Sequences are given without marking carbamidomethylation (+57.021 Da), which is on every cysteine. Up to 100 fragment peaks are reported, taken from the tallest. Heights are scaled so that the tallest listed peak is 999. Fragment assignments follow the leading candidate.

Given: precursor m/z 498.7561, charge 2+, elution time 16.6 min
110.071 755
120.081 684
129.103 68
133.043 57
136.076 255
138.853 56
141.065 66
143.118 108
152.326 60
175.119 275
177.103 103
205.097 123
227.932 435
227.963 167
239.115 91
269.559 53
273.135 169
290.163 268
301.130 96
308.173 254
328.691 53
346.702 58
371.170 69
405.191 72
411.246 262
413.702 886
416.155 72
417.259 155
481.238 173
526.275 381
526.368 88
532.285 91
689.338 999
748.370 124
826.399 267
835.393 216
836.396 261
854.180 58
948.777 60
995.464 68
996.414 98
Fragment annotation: y1 (175.119), y3 (411.246), y4 (526.275), y5 (689.338), y6 (826.399), y6^2 (413.702), b3 (308.173), y6-NH3^2 (405.191), b3-H2O (290.163), a2 (143.118), int. HY-CO (273.135), int. HY (301.130), int. HYD (416.155), imm(H) (110.071), imm(Y) (136.076)
Best candidate: GLHYDVHR
Assignment confidence: confident
Other candidates: none
Monoisotopic mass: 995.4937 Da; Error: +3.9 ppm; Explained intensity: 59%; Bonds covered: 5 of 7; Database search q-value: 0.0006; Observed mass: 995.498 Da

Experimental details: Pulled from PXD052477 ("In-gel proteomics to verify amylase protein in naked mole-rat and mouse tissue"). Species listed for the study: Mus musculus and Heterocephalus glaber. Experimental condition: extract: in-gel tryptic digest. Proteins were digested with trypsin. Spectra were recorded on Orbitrap Exploris 480 using HCD fragmentation.